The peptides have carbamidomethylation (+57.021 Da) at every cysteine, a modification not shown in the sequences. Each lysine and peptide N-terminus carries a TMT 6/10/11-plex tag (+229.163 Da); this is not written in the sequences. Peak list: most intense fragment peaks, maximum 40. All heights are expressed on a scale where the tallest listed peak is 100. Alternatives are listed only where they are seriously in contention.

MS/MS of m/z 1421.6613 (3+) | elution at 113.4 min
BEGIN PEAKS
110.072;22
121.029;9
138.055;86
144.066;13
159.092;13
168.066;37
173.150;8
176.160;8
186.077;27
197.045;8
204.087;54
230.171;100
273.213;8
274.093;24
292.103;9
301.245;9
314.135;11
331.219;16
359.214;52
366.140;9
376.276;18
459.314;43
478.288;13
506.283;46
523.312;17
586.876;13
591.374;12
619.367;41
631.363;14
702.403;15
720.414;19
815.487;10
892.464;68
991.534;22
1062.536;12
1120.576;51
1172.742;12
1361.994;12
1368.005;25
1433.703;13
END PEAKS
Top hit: EFITGDVEPTDAESAWHS[Phospho]ENEEEDKLAGDM[Oxidation]K [tentative, 50%] or EFITGDVEPTDAES[Phospho]AWHSENEEEDKLAGDM[Oxidation]K [tentative, 40%]
The site of the modification is ambiguous.
Taxon: Mus musculus
Observed mass: 4261.962 Da
Ion assignments, taking the likeliest candidate:
376.276 y1
523.312 y2
359.214 b1
506.283 b2
619.367 b3
720.414 b4
892.464 b6
991.534 b7
1120.576 b8
1433.703 b11
459.314 y2-CH4SO
631.363 y4-CH4SO
815.487 y6-CH4SO
1172.742 y7-CH4SO
702.403 b4-H2O
331.219 a1
478.288 a2
591.374 a3
314.135 internal-PTD
110.072 H immonium
159.092 W immonium
230.171 intact tag

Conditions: The biological source of the sample is Mus musculus. The sample: method: TMT labelled, phosphopeptide enrichment, LC-MS/MS. Digestion protease: trypsin. Frag. method: HCD.